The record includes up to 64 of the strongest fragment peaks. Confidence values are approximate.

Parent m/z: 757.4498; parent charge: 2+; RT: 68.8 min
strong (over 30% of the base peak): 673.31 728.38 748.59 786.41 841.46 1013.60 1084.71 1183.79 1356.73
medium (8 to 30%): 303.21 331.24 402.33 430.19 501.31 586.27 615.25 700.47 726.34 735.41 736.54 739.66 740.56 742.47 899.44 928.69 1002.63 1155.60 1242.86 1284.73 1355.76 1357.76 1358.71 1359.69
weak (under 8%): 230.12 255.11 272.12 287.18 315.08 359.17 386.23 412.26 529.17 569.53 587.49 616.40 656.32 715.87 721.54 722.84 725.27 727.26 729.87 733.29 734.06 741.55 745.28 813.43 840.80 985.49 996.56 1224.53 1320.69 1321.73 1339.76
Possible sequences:
#1 [+229.1629]-TVANLLSGK[+42.0106]SPR (prob. 99%)
Precursor error: +1.6 ppm | Explained intensity: 68% | Bonds covered: 11 of 11 | Source protein: Treacle protein (TCOF1, Q13428) | Measured neutral mass: 1512.885 Da | Order taken from the database: none
Peak labels: 255.11 (y2-NH3+) | 272.12 (y2+) | 303.21 (a1+) | 331.24 (b1+) | 359.17 (y3+) | 402.33 (a2+) | 412.26 (b2-H2O+) | 430.19 (b2+) | 501.31 (b3+) | 529.17 (y4+) | 586.27 (y5+) | 615.25 (b4+) | 616.40 (b4+ iso1) | 656.32 (y6-NH3+) | 673.31 (y6+) | 700.47 (a5+) | 728.38 (b5+) | 748.59 (precursor-H2O++) | 786.41 (y7+) | 813.43 (a6+) | 841.46 (b6+) | 899.44 (y8+) | 928.69 (b7+) | 985.49 (b8+) | 996.56 (y9-NH3+) | 1013.60 (y9+) | 1084.71 (y10+) | 1155.60 (b9+) | 1183.79 (y11+) | 1224.53 (b10-H2O+) | 1242.86 (b10+) | 1321.73 (b11-H2O+) | 1339.76 (b11+)

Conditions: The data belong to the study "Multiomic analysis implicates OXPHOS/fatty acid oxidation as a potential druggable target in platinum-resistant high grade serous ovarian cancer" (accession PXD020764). The sample is from Homo sapiens. Conditions of this sample: material: cells; health: high grade serous ovarian cancer; extract: acetyl-lysine peptide enrichment (acetylome); multiplexed conditions: cell line pairs (platinum-sensitive and resistant), carboplatin 8 h, 24 h or vehicle, plus bridge channel. Protease: trypsin. The fragmentation method was CID, and the measurements were made on Orbitrap Fusion. Expect fragment mass errors of up to 0.5 m/z.